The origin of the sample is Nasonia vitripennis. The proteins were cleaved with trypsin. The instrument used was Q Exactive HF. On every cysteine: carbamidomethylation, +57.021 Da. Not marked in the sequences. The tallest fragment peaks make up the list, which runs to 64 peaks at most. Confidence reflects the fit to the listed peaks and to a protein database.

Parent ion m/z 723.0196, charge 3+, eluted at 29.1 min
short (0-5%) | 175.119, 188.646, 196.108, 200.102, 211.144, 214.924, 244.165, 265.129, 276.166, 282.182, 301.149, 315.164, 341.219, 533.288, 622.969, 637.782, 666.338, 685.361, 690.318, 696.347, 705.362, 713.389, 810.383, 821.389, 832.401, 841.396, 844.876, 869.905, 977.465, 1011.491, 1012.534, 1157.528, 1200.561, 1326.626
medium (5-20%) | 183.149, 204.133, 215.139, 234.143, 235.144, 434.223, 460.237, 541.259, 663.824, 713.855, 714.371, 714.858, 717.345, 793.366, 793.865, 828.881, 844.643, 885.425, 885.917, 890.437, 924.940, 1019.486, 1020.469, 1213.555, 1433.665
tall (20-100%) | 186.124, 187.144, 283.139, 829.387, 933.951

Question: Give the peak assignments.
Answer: 204.133 = y_2 +GK, 434.223 = y_4 +TE, 533.288 = y_5 +V, 696.347 = y_6 +Y, 890.437 = y_8 +GH, 1019.486 = y_9 +E, 1213.555 = y_11 +GH, 1326.626 = y_12 +L, 663.824 = y_12 2+, 793.366 = y_15 2+ +SGD, 828.881 = y_16 2+ +A, 885.425 = y_17 2+ +L, 933.951 = y_18 2+ +P, 622.969 = y_18 3+, 301.149 = b_3 +DGK, 841.396 = b_9, 1011.491 = b_11 +LG, 186.124 = y_2-H2O, 315.164 = y_3-H2O, 924.940 = y_18-H2O 2+, 283.139 = b_3-H2O, 717.345 = precursor-NH3 3+, 183.149 = PL-CO internal, 211.144 = PL internal, 282.182 = PLA internal, 541.259 = PLASGD internal, 793.865 = y_15 2+ iso1, 829.387 = y_16 2+ iso1

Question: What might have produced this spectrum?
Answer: DGKPLASGDLGHEGHYVTEGK (confident, 99%)